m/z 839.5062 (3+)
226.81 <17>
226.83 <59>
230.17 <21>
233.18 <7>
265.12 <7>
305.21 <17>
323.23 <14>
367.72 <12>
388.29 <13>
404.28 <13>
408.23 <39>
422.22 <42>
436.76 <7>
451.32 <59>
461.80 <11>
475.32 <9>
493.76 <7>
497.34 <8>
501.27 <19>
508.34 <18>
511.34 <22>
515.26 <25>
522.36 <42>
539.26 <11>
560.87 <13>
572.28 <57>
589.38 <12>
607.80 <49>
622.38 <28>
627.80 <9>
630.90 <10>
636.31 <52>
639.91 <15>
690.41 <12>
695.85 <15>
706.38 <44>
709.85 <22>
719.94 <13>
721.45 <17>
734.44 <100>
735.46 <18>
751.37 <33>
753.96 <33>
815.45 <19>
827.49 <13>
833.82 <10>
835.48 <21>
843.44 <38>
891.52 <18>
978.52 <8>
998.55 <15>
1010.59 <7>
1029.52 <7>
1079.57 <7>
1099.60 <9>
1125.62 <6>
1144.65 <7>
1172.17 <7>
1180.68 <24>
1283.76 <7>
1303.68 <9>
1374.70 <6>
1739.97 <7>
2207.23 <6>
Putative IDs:
  [TMTpro]-K[TMTpro]GQVVGTIDFQLNGK[TMTpro] - 0.99
Molecular formula: C95[13C]21H193N23[15N]6O31
Theoretical neutral mass: 2515.4944 Da
Precursor error: +0.9 ppm
Matched intensity: 24%
Backbone bonds with an ion: 12 of 14
Observed mass: 2515.497 Da
Order not fixed by the main ion series: K1-Q3
Peaks accounted for:
m/z 451.32: y1
m/z 753.96: b9^2
m/z 622.38: y3
m/z 511.34: b4^2
m/z 735.46: y4
m/z 891.52: b11^2
m/z 508.34: y2
m/z 305.21: tag ion
m/z 639.91: b7^2
m/z 827.49: b10^2
m/z 560.87: b5^2
m/z 589.38: b6^2
m/z 461.80: b3^2
m/z 630.90: b7-H2O^2
m/z 833.82: p-NH3^3
m/z 1010.59: y6
m/z 1125.62: y7
Probably co-isolated: [TMTpro]-WTNHWNAGFTYTPDAK[TMTpro]/3 at m/z 839.76, with y2 522.36, b3 706.38, y4 734.44, y5 835.48, b4 843.44, y6 998.55, b5 1029.52, y7 1099.60, y9 1303.68

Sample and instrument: Peptides were generated by digestion with trypsin. Instrument: Orbitrap Fusion Lumos.